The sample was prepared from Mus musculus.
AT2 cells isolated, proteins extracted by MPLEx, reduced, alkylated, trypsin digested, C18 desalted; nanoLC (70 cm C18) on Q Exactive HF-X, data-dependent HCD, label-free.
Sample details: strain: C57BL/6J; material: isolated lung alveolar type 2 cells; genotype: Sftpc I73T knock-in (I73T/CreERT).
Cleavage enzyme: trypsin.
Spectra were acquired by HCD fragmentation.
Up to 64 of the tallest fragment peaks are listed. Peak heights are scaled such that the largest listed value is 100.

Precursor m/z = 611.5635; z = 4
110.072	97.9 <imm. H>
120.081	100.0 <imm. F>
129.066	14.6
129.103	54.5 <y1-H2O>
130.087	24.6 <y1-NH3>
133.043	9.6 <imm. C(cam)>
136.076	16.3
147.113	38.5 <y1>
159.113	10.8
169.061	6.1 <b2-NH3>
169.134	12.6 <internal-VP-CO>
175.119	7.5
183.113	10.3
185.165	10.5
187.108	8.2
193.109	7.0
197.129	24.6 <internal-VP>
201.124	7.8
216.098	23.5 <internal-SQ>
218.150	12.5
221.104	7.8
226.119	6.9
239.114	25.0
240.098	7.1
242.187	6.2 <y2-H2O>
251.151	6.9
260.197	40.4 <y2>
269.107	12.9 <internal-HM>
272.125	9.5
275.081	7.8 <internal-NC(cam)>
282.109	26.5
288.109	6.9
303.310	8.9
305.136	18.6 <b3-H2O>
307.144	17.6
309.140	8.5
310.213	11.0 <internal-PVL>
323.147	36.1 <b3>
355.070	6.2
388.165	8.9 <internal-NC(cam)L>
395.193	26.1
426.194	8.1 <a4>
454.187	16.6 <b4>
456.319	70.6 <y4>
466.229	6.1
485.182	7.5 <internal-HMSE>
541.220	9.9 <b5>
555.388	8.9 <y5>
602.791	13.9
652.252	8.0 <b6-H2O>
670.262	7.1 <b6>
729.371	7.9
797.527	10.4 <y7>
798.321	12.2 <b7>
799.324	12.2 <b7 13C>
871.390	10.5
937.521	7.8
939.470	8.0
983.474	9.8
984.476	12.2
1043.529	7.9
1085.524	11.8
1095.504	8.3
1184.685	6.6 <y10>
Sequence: GQHMSEQFSQVNC(cam)LNKVPVLK - 99%
PTMs: carbamidomethylation on C13 | Share of listed intensity explained: 66% | Bonds covered: 11 of 20 | Source protein: Glutathione S-transferase theta-2 (Gstt2, Q61133) | Residues: 38-58 | Protein's organism: Mus musculus | Neutral mass: 2442.225 Da